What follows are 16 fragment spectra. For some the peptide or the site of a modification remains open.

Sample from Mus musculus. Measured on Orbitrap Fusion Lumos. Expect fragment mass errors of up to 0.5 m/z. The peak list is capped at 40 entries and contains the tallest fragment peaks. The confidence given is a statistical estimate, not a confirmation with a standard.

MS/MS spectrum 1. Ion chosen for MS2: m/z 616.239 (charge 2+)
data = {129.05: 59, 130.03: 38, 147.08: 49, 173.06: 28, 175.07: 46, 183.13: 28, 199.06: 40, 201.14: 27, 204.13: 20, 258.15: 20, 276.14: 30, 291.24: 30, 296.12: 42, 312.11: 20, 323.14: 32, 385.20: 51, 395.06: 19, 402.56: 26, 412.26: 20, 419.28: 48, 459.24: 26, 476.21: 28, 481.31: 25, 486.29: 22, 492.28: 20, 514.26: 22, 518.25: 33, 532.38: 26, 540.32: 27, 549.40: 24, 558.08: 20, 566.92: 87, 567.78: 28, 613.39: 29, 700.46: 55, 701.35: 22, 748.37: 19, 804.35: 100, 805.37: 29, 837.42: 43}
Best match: ESLGS(+79.97)EEESGK, moderate, 80% or ES(+79.97)LGSEEESGK, very low, 20%
Taxon: Mus musculus
Precursor neutral mass: 1230.463 Da
Marked peaks for the first candidate:
- y1-H2O, 129.05
- y1, 147.08
- b2-H2O, 199.06
- y2, 204.13
- y3, 291.24
- b3-H2O, 312.11
- y9-H3PO4++, 459.24
- y5, 549.40
- prec-H3PO4++, 566.92
- y8-H3PO4, 804.35
- y8-H3PO4 isotope, 805.37

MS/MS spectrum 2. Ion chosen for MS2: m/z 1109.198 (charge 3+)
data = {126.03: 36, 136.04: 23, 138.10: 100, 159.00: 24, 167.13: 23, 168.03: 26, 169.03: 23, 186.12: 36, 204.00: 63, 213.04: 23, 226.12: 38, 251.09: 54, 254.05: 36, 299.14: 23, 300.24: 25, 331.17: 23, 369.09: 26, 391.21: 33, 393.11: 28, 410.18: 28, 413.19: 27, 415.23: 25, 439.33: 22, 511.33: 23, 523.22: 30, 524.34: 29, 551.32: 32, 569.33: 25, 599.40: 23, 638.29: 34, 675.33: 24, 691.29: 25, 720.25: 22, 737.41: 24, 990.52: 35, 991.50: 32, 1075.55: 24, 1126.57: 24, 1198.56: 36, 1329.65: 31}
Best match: unassigned
Precursor neutral mass: 3324.572 Da

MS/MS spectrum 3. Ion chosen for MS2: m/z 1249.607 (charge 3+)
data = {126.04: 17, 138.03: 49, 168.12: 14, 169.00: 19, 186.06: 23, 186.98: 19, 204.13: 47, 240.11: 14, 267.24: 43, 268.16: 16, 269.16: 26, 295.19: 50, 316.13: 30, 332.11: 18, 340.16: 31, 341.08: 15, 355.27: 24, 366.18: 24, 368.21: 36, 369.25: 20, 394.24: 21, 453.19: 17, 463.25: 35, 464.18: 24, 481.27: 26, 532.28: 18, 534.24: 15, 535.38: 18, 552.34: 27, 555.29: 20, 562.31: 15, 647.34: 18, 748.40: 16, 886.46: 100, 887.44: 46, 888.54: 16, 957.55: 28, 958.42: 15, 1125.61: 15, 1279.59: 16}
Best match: none found
Precursor neutral mass: 3745.799 Da

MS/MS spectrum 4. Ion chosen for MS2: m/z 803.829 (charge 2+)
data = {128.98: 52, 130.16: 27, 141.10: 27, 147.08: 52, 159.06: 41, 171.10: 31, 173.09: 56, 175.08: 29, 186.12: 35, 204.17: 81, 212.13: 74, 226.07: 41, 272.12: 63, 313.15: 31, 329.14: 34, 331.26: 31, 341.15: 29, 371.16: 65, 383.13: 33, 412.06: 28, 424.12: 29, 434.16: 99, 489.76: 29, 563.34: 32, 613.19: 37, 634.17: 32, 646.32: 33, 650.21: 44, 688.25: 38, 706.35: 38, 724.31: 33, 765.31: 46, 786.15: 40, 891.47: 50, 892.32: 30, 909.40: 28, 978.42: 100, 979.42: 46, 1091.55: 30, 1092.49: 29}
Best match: ASATSLS(+79.97)GSDSETEGK, high, 85% or ASATS(+79.97)LSGSDSETEGK, very low, 10%
Taxon: Mus musculus
Precursor neutral mass: 1605.643 Da
Marked peaks for the first candidate:
- b2-H2O, 141.10
- y1, 147.08
- b2, 159.06
- y2-H2O, 186.12
- y2, 204.17
- b3-H2O, 212.13
- b4-H2O, 313.15
- b4, 331.26
- y4, 434.16
- y10-H3PO4++, 489.76
- y5, 563.34
- y6, 650.21
- y7, 765.31
- y9, 909.40
- y10-H3PO4, 978.42
- y10-H3PO4 isotope, 979.42
- y11-H3PO4, 1091.55

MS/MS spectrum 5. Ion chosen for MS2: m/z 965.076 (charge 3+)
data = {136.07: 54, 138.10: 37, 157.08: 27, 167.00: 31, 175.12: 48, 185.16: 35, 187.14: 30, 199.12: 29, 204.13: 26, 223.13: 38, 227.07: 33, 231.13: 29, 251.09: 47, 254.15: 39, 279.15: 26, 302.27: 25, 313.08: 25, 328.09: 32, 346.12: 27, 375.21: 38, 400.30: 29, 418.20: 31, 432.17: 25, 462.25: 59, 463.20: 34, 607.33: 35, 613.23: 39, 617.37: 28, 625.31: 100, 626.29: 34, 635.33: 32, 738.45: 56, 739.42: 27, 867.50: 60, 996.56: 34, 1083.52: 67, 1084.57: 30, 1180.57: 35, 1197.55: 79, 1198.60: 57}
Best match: no confident match
Precursor neutral mass: 2892.206 Da

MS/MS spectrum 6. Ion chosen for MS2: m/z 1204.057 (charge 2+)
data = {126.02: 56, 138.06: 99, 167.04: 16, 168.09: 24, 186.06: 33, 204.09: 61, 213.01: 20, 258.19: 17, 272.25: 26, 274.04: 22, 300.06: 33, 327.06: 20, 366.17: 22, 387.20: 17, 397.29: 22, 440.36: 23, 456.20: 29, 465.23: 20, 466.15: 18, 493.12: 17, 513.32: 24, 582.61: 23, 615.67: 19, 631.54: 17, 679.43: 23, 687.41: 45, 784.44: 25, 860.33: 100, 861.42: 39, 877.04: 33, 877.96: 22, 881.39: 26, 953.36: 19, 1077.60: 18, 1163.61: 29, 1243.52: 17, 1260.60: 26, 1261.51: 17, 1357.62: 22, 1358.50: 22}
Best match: not identified
Precursor neutral mass: 2406.099 Da

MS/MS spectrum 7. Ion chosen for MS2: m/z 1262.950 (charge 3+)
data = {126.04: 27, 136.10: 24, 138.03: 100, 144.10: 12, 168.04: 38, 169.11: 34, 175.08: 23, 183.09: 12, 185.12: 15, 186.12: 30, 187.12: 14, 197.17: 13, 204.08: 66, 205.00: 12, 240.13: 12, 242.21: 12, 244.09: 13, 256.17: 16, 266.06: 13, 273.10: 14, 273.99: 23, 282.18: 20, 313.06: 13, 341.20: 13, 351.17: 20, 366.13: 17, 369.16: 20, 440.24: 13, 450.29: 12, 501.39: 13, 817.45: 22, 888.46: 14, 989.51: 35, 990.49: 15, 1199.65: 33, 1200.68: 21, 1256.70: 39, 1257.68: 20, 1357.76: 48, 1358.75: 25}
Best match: no confident match
Precursor neutral mass: 3785.828 Da

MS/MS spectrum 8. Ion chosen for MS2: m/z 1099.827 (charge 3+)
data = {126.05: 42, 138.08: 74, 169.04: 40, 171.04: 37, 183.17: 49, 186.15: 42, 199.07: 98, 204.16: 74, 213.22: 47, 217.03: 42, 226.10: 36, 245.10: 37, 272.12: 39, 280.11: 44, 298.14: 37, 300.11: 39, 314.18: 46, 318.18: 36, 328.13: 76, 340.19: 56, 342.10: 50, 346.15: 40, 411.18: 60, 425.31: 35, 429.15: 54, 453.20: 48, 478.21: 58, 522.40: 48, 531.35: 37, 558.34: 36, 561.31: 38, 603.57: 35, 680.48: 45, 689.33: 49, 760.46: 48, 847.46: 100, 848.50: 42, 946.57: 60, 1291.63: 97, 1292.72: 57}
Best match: no peptide assigned
Precursor neutral mass: 3296.459 Da

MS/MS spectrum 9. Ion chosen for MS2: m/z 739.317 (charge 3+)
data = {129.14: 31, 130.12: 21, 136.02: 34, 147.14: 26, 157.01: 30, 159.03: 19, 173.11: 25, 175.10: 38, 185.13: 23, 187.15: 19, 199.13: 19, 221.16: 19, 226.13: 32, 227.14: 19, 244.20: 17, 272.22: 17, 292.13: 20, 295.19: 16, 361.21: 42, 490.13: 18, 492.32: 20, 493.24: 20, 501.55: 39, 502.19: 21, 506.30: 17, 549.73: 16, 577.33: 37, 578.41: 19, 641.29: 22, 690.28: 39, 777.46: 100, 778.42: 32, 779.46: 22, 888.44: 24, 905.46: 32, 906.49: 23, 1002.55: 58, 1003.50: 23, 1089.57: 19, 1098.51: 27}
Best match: not identified
Precursor neutral mass: 2214.929 Da

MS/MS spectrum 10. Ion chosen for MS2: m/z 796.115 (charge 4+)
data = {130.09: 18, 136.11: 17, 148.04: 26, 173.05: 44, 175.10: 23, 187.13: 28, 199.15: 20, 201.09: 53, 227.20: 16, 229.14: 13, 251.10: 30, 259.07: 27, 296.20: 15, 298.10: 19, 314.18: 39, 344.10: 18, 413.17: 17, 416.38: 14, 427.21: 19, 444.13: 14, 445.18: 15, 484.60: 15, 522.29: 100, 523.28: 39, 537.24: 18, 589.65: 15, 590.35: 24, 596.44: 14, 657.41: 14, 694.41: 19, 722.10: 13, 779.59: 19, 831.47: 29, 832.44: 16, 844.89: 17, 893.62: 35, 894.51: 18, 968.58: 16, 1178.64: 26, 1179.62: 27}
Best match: SLLLTDIS(+79.97)MENVPMDTYPIHHGDPSYR, moderate, 80% or SLLLT(+79.97)DISMENVPMDTYPIHHGDPSYR, very low, 20%
Taxon: Mus musculus
Precursor neutral mass: 3180.431 Da
Marked peaks for the first candidate:
- imm(Y), 136.11
- a2, 173.05
- y1, 175.10
- b2, 201.09
- b3-H2O, 296.20
- b3, 314.18
- y7++, 416.38
- b4, 427.21
- y4, 522.29
- y4 isotope, 523.28
- y6, 694.41
- y12++, 722.10
- y13++, 779.59
- y7, 831.47
- y7 isotope, 832.44
- y14++, 844.89
- y15++, 893.62
- y8, 968.58
- y10, 1178.64

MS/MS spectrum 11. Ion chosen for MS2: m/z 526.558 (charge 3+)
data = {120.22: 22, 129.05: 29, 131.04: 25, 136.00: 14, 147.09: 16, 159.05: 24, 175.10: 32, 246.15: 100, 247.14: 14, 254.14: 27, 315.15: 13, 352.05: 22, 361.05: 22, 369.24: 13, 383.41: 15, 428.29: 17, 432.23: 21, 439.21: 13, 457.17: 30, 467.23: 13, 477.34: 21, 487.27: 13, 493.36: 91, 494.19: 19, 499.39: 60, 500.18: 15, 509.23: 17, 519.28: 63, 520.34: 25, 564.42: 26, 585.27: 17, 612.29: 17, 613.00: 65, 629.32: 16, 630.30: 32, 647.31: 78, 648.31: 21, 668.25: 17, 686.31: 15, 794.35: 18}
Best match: SAS(+79.97)TGAQTFQSADAR, low, 45% or SAST(+79.97)GAQTFQSADAR, very low, 30% or SASTGAQT(+79.97)FQSADAR, very low, 15% or S(+79.97)ASTGAQTFQSADAR, very low, 10%
Taxon: Mus musculus
Precursor neutral mass: 1576.652 Da
Marked peaks for the first candidate:
- imm(F), 120.22
- a2, 131.04
- b2, 159.05
- y1, 175.10
- y2, 246.15
- y3, 361.05
- y4, 432.23
- b6-H3PO4 or b9-H2O++, 457.17
- y5, 519.28
- y5 isotope, 520.34
- b7-H3PO4, 585.27
- y6-H2O, 629.32
- y6-NH3, 630.30
- y6, 647.31
- y6 isotope, 648.31
- b8-H3PO4, 686.31
- y7, 794.35

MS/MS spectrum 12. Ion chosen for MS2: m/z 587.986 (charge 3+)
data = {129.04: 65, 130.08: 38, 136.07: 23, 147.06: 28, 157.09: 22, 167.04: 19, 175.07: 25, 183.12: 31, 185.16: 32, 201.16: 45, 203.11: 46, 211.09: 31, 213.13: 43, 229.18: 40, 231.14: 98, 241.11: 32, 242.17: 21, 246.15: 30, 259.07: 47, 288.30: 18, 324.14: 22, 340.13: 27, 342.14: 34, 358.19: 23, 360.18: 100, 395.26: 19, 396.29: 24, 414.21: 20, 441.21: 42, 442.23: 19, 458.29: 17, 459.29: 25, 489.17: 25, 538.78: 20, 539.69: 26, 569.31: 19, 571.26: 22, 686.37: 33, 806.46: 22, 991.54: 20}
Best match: no confident match
Precursor neutral mass: 1760.936 Da

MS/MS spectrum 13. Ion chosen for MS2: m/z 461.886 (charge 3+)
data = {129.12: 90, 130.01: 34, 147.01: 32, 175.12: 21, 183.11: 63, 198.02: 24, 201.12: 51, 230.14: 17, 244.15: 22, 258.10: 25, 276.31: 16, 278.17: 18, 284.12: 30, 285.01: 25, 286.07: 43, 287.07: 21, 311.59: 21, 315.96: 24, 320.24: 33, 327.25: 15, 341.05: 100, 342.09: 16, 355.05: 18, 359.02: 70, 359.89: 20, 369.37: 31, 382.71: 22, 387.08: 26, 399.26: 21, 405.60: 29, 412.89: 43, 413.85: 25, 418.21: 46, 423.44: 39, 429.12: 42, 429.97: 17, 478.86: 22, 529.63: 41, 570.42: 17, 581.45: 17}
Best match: EVTKES(+79.97)PKEEK, high, 85% or EVT(+79.97)KESPKEEK, very low, 10%
Taxon: Mus musculus
Precursor neutral mass: 1382.636 Da
Marked peaks for the first candidate:
- y1-H2O, 129.12
- y1, 147.01
- a2, 201.12
- y2, 276.31
- y5++, 315.96
- y6++, 399.26
- prec-H3PO4+++, 429.12
- y8-H3PO4++, 478.86
- b10-H3PO4++, 570.42

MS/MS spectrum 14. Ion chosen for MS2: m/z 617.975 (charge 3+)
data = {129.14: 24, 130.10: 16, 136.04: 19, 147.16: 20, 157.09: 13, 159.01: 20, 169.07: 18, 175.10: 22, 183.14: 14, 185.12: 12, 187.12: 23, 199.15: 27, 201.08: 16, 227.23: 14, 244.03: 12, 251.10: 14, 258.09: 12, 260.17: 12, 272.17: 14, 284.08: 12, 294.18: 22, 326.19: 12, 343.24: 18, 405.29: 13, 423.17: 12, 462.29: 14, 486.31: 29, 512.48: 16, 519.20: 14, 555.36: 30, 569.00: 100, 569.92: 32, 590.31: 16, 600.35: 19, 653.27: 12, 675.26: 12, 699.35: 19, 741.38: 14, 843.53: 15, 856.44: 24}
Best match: none found
Precursor neutral mass: 1850.903 Da

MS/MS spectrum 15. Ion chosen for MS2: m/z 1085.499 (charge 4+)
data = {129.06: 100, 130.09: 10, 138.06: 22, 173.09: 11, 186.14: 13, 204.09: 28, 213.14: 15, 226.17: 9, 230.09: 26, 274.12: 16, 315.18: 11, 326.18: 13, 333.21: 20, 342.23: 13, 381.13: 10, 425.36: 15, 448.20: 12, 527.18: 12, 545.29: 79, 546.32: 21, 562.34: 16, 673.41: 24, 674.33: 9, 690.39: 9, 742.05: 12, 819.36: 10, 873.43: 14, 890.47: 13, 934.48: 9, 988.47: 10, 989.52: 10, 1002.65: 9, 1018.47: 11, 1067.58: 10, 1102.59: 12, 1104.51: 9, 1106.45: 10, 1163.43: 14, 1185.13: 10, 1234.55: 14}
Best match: unknown
Precursor neutral mass: 4337.967 Da

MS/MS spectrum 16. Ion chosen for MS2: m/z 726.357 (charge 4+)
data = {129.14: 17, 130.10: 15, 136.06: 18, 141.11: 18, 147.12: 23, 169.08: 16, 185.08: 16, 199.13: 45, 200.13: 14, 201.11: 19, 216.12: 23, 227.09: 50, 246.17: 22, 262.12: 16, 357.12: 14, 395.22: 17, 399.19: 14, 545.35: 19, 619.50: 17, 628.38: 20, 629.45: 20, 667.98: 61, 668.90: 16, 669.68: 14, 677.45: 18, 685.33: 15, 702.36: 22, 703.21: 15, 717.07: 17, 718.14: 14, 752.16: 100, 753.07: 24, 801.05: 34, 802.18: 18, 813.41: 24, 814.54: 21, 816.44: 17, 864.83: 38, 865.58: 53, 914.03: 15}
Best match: no confident match
Precursor neutral mass: 2901.399 Da